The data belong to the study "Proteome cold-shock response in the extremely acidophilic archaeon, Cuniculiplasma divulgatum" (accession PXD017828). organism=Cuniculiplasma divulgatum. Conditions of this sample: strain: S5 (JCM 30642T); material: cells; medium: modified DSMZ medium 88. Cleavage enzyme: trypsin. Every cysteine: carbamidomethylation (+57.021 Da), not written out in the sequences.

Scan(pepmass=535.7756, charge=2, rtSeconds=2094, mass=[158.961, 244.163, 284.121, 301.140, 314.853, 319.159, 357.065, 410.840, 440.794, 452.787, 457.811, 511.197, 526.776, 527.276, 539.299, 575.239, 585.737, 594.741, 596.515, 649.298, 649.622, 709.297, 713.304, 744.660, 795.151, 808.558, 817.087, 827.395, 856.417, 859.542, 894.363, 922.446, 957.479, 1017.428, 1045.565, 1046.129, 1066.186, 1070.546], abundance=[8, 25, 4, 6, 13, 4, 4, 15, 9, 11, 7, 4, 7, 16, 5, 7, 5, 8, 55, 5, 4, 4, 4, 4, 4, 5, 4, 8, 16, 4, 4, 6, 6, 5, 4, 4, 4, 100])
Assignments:
244.163  y2
527.276  y5
856.417  y8
957.479  y9
827.395  b8
526.776  precursor-H2O²⁺
1070.546  precursor
Sequence: LTSNQPADPK
Probability correct: 90%
Modified residues: none; Formula: C45H75N13O17; Theoretical neutral mass: 1069.5404 Da; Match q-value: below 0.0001; Measured neutral mass: 1069.537 Da; Order not shown by the fragments: S3-Q5, P6-D8, P9-K10